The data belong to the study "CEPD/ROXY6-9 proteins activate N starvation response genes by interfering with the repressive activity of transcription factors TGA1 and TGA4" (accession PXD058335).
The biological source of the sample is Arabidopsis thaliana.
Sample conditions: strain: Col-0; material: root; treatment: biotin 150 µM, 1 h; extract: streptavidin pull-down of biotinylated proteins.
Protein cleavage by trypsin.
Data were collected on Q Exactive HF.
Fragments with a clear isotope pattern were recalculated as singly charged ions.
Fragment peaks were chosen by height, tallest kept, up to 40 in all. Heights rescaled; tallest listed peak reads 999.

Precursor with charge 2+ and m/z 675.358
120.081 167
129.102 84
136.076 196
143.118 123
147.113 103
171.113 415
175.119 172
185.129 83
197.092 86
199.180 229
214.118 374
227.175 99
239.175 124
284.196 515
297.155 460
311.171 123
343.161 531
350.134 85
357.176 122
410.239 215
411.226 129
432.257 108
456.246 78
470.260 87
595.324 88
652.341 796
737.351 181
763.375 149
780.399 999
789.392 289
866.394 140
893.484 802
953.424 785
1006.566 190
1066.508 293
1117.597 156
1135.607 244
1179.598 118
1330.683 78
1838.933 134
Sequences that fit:
- VALISEGDSSLMK, 0.99
Matched intensity: 27%
Backbone bonds with an ion: 6 of 12
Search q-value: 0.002
Measured neutral mass: 1348.701 Da
Order not shown by the fragments: V1-A2, G7-M12
Fragment annotation: y_9 at 953.42, b_3 at 284.20, b_2 at 171.11, y_10 at 1066.51, y_7 at 737.35, y_8 at 866.39, a_2 at 143.12, y_11 at 1179.60, y_1 at 147.11, y_1-H2O at 129.10